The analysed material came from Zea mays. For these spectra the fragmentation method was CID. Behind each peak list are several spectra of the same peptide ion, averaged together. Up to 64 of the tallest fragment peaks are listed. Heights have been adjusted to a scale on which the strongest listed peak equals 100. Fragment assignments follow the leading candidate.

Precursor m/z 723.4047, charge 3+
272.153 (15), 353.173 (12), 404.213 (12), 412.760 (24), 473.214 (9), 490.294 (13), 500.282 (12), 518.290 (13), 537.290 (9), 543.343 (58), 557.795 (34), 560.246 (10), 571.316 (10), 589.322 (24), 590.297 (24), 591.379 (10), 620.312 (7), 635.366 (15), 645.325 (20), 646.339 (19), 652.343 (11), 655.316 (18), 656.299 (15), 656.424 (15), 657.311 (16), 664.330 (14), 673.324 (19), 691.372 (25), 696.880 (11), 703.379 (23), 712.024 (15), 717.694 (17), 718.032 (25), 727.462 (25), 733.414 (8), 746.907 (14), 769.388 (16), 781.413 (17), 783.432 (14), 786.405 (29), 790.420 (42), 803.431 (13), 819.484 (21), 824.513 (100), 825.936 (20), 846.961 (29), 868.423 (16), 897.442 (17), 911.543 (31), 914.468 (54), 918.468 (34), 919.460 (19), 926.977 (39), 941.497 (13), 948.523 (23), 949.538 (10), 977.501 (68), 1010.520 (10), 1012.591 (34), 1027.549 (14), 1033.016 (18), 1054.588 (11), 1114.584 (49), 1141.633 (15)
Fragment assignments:
mz,ion
412.760,y8++
473.214,b5+
543.343,y5+
560.246,b6+
571.316,y11++
591.379,PAIPLV internal
645.325,a7+
655.316,b7-H2O+
656.299,b7-NH3+
656.424,y6+
673.324,b7+
727.462,y7+
769.388,b8-NH3+
786.405,b8+
824.513,y8+
897.442,b9-NH3+
911.543,y9+
914.468,b9+
1010.520,b10-NH3+
1012.591,y10+
1027.549,b10+
1141.633,y11+
First choice: LGGMNSLLQIETSPAIPLVSK
Confidence in the match: 99%
Modified residues: none
Molecular formula: C96H166N24O30S
Monoisotopic mass: 2167.1922 Da
Order not shown by the fragments: L1-N5, P17-K21